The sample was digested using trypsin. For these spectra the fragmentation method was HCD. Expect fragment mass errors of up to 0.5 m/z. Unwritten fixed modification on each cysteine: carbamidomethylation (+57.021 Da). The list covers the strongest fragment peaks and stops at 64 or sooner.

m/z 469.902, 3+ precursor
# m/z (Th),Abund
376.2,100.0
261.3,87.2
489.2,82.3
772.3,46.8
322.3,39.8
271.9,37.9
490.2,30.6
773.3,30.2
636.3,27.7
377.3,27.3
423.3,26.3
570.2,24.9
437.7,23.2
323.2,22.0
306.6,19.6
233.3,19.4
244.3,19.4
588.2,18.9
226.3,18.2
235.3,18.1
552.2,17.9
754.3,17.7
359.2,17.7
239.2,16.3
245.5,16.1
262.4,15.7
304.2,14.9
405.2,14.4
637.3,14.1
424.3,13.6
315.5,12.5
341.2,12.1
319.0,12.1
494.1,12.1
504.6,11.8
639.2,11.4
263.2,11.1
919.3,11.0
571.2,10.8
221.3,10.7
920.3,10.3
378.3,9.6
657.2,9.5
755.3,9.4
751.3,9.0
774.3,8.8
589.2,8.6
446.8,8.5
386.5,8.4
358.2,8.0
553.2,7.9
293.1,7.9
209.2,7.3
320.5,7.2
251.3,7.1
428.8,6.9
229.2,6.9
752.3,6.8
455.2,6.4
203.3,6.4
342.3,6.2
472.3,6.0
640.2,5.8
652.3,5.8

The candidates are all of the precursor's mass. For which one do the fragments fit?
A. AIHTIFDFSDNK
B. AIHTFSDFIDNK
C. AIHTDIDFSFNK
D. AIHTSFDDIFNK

B fits best. The number of matched b and y ions is 5 for A, 14 for B, 3 for C and 10 for D.

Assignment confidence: 99%
Peak labels:
ion	m/z
y2	261.3
y3	376.2
y4	489.2
y5	636.3
y6	751.3
b3	322.3
b4	423.3
b5	570.2
b6	657.2
b7	772.3
b8	919.3
y3-H2O	358.2
y3-NH3	359.2
y4-NH3	472.3
b3-H2O	304.2
b4-H2O	405.2
y3 M+1	377.3
y4 M+1	490.2
b5 M+1	571.2
y5 M+1	637.3
b7 M+1	773.3